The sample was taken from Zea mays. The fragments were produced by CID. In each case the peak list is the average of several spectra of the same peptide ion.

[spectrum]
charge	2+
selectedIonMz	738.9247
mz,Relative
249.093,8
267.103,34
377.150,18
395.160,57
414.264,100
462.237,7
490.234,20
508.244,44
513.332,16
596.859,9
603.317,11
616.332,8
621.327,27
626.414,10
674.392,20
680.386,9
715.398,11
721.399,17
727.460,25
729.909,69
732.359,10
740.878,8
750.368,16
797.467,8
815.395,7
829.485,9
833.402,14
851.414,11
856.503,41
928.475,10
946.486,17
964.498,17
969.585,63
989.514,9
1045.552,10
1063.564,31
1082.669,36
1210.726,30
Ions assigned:
414.264  y4+
513.332  y5+
626.414  y6+
727.460  y7+
856.503  y8+
969.585  y9+
1082.669  y10+
1210.726  y11+
674.392  y12++
267.103  b2+
395.160  b3+
508.244  b4+
621.327  b5+
750.368  b6+
851.414  b7+
964.498  b8+
1063.564  b9+
596.859  y11-H2O++
249.093  b2-H2O+
377.150  b3-H2O+
490.234  b4-H2O+
603.317  b5-H2O+
732.359  b6-H2O+
833.402  b7-H2O+
946.486  b8-H2O+
1045.552  b9-H2O+
729.909  precursor-H2O++
Possible identities:
- EHQIIETLVPGLK [99%]
Modifications: none
Formula: C67H113N17O20
Order not shown by the fragments: P10-K13